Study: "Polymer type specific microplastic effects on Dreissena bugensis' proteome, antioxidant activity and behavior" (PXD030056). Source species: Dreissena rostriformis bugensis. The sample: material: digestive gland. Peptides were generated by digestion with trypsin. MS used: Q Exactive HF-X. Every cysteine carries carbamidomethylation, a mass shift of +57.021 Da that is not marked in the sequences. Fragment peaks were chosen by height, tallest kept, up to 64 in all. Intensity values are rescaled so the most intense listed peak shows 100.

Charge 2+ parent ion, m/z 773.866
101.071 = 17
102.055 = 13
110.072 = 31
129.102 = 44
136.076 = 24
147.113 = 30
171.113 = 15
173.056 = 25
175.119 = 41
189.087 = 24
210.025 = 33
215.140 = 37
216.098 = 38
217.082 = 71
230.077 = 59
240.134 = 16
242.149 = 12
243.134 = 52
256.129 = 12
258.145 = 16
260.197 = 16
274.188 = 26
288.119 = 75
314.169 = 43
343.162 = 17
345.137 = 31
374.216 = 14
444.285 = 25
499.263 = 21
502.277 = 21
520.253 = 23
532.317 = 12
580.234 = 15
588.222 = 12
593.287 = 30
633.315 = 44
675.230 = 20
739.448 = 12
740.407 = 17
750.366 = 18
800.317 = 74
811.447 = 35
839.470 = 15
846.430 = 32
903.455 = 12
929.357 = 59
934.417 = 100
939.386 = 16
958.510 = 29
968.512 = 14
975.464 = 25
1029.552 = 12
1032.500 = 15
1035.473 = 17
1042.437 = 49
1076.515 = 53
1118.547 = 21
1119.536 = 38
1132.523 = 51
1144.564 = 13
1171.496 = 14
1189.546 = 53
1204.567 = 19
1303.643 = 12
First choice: DNLQTENVMQQAR (prob. 99%)
Chemical formula: C61H103N21O24S
Matched intensity: 19%
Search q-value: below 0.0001
Stretches of unproven order: D1-N2, N7-V8, Q11-A12
Explained peaks: 175.119 (y1 +R); 374.216 (y3 +QA); 502.277 (y4 +Q); 633.315 (y5 +M); 846.430 (y7 +NV); 975.464 (y8 +E); 1076.515 (y9 +T); 1204.567 (y10 +Q); 230.077 (b2 +DN); 343.162 (b3 +L); 101.071 (Q immonium); 102.055 (E immonium)
Likely interfering peptide: SSDSELEGYCMNR [z=2] - 580.234 (y4); 800.317 (y6); 929.357 (y7); 1171.496 (y9)